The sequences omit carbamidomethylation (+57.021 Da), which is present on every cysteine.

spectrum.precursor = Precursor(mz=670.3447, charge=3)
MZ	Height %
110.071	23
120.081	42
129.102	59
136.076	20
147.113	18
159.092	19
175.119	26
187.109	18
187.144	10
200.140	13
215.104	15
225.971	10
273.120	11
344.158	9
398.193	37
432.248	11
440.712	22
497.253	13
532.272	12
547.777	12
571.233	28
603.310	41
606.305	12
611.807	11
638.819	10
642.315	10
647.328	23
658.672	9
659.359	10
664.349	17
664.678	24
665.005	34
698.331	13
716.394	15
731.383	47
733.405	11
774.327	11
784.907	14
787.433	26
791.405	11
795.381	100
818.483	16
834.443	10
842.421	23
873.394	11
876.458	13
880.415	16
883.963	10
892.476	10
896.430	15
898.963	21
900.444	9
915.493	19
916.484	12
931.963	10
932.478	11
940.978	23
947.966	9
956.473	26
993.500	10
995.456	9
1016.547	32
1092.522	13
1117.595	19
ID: KEELQDHLTQALAEIDR - 90%
Mods: none; Calculated mass: 2008.0225 Da; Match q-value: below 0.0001
Assignments: imm H at 110.071; y1 at 175.119; y2-NH3 at 273.120; b7²⁺ at 440.712; b8²⁺ at 497.253; y4 at 532.272; b9²⁺ at 547.777; y5 at 603.310; b10²⁺ at 611.807; b11-NH3²⁺ at 638.819; b11²⁺ at 647.328; precursor-H2O³⁺ at 664.349; precursor-NH3³⁺ at 664.678; y6 at 716.394; y7 at 787.433; y15²⁺ at 876.458; b7 at 880.415; y8 at 915.493; y16-H2O²⁺ at 931.963; y16²⁺ at 940.978; b8 at 993.500; y9 at 1016.547
Likely interfering peptide: TGNWEWVNQTPYVM[+15.9949]NR (3+), giving y5 at 698.331; y6 at 795.381; b7 at 873.394; y7 at 896.430

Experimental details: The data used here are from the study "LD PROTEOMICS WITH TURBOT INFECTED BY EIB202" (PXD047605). Sample species: Scophthalmus maximus. Recorded for this sample: material: liver lipid droplets; time: 48 hours post-injection; treatment: PBS injection (control). Digest: trypsin. Spectra were acquired by HCD fragmentation; the instrument was Q Exactive HF.